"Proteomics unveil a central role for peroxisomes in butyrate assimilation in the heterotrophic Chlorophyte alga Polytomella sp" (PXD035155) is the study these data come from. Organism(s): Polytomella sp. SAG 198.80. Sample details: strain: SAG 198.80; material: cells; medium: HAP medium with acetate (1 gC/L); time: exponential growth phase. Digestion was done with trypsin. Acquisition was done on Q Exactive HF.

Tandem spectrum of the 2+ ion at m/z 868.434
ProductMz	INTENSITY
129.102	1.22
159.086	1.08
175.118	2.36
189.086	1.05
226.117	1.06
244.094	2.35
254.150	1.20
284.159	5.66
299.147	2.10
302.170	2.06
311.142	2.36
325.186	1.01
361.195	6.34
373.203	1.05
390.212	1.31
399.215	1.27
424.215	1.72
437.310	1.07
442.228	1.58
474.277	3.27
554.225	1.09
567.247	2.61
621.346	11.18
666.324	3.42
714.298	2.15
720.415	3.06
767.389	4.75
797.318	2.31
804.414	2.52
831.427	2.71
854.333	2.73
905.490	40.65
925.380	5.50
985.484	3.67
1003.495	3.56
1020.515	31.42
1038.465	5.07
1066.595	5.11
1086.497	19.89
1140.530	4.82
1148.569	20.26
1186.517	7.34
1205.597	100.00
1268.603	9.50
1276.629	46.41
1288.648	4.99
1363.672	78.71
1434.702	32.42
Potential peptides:
  STIASAGQDGQVFIWR	firm, 99%
Calculated mass: 1734.8689 Da; Matched intensity: 78%; Cleavages seen: 13 of 15; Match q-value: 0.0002; From protein: Protein transport protein SEC13 (PPAR00522_LOCUS17943, A0A7S0YNX3); Location: 228-243; Precursor neutral mass: 1734.853 Da
Fragment annotation:
175.12  y1
189.09  b2
284.16  b3-H2O
302.17  b3
361.20  y2
373.20  b4
442.23  b5-H2O
474.28  y3
621.35  y4
720.42  y5
905.49  y7
1003.50  y8-NH3
1020.52  y8
1148.57  y9
1205.60  y10
1276.63  y11
1363.67  y12
1434.70  y13